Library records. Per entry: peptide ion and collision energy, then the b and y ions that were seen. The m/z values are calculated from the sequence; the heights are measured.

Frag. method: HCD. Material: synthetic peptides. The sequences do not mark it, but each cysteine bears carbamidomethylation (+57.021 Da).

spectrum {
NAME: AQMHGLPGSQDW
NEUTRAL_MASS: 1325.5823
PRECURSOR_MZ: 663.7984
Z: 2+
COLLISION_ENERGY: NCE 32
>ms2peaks
[200.103, 0.070] [b2],
[205.097, 0.330] [y1],
[320.124, 0.340] [y2],
[396.695, 0.020] [b8^2],
[440.211, 0.090] [b9^2],
[448.183, 0.020] [y3],
[468.202, 0.120] [b4],
[525.224, 0.360] [b5],
[638.308, 1.000] [b6],
[689.289, 0.360] [y6],
[735.361, 0.030] [b7],
[792.382, 0.120] [b8],
[879.414, 0.070] [b9],
[1007.473, 0.080] [b10],
[1122.500, 0.150] [b11]
}

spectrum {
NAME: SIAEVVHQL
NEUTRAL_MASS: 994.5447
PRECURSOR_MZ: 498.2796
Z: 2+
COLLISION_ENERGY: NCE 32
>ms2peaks
[132.102, 0.030] [y1],
[201.123, 0.730] [b2],
[260.160, 0.120] [y2],
[272.160, 0.160] [b3],
[397.219, 1.000] [y3],
[398.222, 0.140] [y7^2],
[401.203, 0.070] [b4],
[496.288, 0.290] [y4],
[500.271, 0.020] [b5],
[595.356, 0.290] [y5],
[724.399, 0.220] [y6],
[795.436, 0.990] [y7]
}

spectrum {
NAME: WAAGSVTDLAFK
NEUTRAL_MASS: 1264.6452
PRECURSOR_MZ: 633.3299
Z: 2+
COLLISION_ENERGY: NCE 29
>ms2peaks
[147.113, 0.040] [y1],
[258.124, 0.510] [b2],
[294.181, 0.080] [y2],
[329.161, 0.140] [b3],
[365.218, 0.070] [y3],
[386.182, 0.020] [b4],
[478.302, 0.090] [y4],
[593.329, 0.040] [y5],
[694.377, 0.170] [y6],
[793.445, 0.140] [y7],
[880.477, 0.110] [y8],
[937.499, 0.450] [y9],
[1008.536, 1.000] [y10],
[1079.573, 0.350] [y11]
}